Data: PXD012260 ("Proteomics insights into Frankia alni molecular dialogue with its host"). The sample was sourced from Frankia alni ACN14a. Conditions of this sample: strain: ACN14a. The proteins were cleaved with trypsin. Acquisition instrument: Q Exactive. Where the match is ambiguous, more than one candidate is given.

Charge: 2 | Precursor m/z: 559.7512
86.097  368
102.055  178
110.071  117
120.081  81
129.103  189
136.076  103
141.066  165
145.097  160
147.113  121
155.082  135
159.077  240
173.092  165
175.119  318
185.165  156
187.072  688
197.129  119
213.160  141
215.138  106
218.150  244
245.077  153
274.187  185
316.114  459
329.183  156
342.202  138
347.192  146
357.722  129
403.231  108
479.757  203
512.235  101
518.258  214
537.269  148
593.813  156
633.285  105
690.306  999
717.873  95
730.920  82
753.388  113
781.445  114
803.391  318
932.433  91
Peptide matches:
* ADEIGDDEVR, probability 0.99
Modifications: none
Calculated monoisotopic mass: 1117.4887 Da
Error: -0.8 ppm
Matched intensity: 55%
Cleavages seen: 8 of 9
From protein: DNA glycosylase, G/U mismatch-specific (mug, Q0RRS7)
Position in protein: 105-114
Protein's organism: Frankia alni
Order taken from the database: A1-D2
Assignments: 690.306 is y6, 187.072 is b2, 316.114 is b3, 86.097 is imm(L/I), 175.119 is y1, 803.391 is y7, 159.077 is a2, 518.258 is y4, 274.187 is y2, 102.055 is imm(E), 245.077 is internal-DE, 403.231 is y3, 633.285 is y5, 932.433 is y8